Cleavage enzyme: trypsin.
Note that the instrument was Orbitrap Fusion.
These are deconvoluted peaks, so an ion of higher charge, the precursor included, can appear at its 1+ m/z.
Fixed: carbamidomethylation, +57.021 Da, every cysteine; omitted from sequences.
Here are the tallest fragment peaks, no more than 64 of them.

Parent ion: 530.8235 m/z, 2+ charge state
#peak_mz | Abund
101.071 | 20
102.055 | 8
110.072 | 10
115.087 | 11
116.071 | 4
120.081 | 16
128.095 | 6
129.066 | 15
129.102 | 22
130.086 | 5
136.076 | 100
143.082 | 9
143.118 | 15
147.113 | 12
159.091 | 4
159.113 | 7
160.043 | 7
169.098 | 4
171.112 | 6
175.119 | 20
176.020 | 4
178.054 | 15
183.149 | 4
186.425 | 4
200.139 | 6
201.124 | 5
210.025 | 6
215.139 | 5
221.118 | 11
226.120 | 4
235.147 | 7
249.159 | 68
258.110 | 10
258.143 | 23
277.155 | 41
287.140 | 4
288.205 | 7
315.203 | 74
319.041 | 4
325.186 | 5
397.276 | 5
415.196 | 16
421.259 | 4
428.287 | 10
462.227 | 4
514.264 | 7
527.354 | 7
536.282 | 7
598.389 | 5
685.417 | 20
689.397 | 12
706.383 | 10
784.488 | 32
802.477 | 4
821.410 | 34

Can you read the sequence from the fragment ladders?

The precursor ion (m/z 530.8235, charge 2+) has a neutral mass of 1059.632 Da.

y-ion series, C-terminus onward, starting at 19.018 (water plus a proton):
y1 147.113: +128.095 = K
y3 315.203: +168.090 = a gap that could be A + P
y4 428.287: +113.084 = L/I
y5 527.354: +99.067 = V
y6 598.389: +71.035 = A
y7 685.417: +87.028 = S
y8 784.488: +99.071 = V
Intact peptide (MH+) less the final y ion: 276.15 = a gap that could be L/I + Y

Combined: [276.15]VSAVL[168.090]K. These steps give only the mass of each gap. Any L could be I.

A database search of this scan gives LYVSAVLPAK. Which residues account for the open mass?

276.15 Da is LY, whose residues add up to 276.147.
168.090 Da is PA, whose residues add up to 168.090.
The whole peptide comes to 1059.633 Da, against 1059.632 measured.

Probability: 99%
Peak labels:
- 129.102: y1-18
- 130.086: y1-17
- 136.076: immonium Y
- 143.118: int. AV-28
- 147.113: y1
- 169.098: int. PA
- 171.112: int. AV
- 200.139: y2-18
- 201.124: y2-17
- 249.159: a2
- 258.143: int. VSA
- 277.155: b2
- 315.203: y3
- 428.287: y4
- 527.354: y5
- 598.389: y6
- 685.417: y7
- 784.488: y8